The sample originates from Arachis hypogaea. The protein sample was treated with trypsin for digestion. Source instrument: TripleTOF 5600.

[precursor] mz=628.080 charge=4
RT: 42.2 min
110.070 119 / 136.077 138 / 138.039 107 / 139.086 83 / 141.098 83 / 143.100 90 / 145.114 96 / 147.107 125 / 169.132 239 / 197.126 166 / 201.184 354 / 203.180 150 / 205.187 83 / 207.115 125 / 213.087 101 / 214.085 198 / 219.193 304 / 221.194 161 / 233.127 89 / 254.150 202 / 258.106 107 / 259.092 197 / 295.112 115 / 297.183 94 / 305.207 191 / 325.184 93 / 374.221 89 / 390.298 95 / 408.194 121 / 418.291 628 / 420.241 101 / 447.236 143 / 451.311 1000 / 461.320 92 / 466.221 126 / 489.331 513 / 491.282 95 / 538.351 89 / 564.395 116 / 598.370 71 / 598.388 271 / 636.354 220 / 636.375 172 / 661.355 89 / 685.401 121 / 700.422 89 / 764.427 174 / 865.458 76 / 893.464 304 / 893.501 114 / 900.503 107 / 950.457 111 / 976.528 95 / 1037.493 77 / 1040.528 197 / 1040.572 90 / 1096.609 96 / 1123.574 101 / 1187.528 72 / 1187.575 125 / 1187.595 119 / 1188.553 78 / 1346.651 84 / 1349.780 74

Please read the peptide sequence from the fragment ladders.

The precursor ion (m/z 628.080, charge 4+) has a neutral mass of 2508.291 Da.

With water plus a proton (19.018) as the starting point, the y ladder from the C-terminus reads:
y1 451.311: +432.293 = K(+304.21)
y2 598.388: +147.077 = F
y3 685.401: +87.013 = S
y(n) 900.503: +215.102 = a mass that would fit N + T, or Q + S
y(n) 1096.609: +196.106 = a mass that would fit P + V
Delta (MH+ - last y): 1412.69 = an unassigned stretch

Starting from a proton (1.007), the b series reads from the N-terminus:
b1 418.291: +417.284 = L/I with the terminal +304.21
b2 489.331: +71.040 = A
b3 636.375: +147.044 = M(+15.99)
b4 764.427: +128.052 = Q
b5 893.464: +129.037 = E
b6 1040.528: +147.064 = F
b7 1187.575: +147.047 = M(+15.99)

The complement of y 1096.609 lies 226.12 from b 1187.575: an unassigned stretch

What the steps support is [iTRAQ8plex]-LAM[Oxidation]QEFM[Oxidation][226.12 Da][196.106 Da][215.102 Da]SFK[iTRAQ8plex]; they leave the rest open. L is written for L/I.

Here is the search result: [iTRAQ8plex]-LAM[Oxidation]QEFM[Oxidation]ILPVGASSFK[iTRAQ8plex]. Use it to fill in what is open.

- IL: calculated 226.168, observed 226.12
- PV: calculated 196.121, observed 196.106
- GAS: calculated 215.091, observed 215.102
The whole peptide comes to 2508.358 Da, against 2508.291 measured.

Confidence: 0.99
Peak labels: 254.150 int(PVG), 305.207 whole tag, 325.184 int(PVGA), 390.298 a1+, 408.194 int(FM[Oxidation]I), 418.291 b1+, 451.311 y1+, 461.320 a2+, 489.331 b2+, 491.282 y7-H2O++, 598.388 y2+, 636.375 b3+, 685.401 y3+, 700.422 b4-CH4SO+, 764.427 b4+, 865.458 a5+, 893.464 b5+, 900.503 y6+, 976.528 b6-CH4SO+, 1037.493 y16-H2O++, 1040.528 b6+, 1096.609 y8+, 1123.574 b7-CH4SO+, 1187.575 b7+